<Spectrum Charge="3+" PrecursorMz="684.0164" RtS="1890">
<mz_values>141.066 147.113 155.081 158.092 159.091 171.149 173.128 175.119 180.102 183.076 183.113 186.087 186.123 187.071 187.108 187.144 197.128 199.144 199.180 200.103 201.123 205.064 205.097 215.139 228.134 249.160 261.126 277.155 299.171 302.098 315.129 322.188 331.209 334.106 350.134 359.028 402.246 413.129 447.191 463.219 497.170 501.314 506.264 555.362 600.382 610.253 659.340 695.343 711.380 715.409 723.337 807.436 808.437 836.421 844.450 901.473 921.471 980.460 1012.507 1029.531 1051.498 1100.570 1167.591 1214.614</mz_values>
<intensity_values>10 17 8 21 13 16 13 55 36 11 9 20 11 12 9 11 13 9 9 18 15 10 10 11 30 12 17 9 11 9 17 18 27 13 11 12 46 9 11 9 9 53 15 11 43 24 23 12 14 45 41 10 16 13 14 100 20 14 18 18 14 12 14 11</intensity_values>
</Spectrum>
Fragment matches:
mz,ion
175.119,y1+
331.209,y3+
402.246,y4+
501.314,y5+
600.382,y6+
715.409,y7+
844.450,y8+
901.473,y9+
1029.531,y10+
1100.570,y11+
1214.614,y12+
261.126,b2+
447.191,b4+
610.253,b5+
723.337,b6+
836.421,b7+
158.092,y1-NH3+
1012.507,y10-NH3+
506.264,y10-H2O++
197.128,b2-CH4SO+
659.340,b6-CH4SO+
695.343,a6+
171.149,internal VV-CO
186.087,internal NA
187.071,internal GE
199.144,internal VV
200.103,internal AQ
205.064,internal M(+15.99)G
228.134,internal IN
249.160,internal YL-CO
277.155,internal YL
299.171,internal INA
302.098,internal GED
315.129,internal QGE
334.106,internal M(+15.99)GE
350.134,internal GEY
463.219,internal GEYL
497.170,internal M(+15.99)GEY
Proposed peptide: LM(+15.99)GEYLINAQGEDVVAGVR [confident]
Mods: oxidation on M2
Precursor error: +3.5 ppm
Share of listed intensity explained: 71%
Measured neutral mass: 2049.027 Da
Residues the ladder does not order: L1-M2, G3-E4, G17-V18

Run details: Proteins were proteolysed with trypsin. Tandem mass spectra were obtained on Q Exactive by means of HCD fragmentation.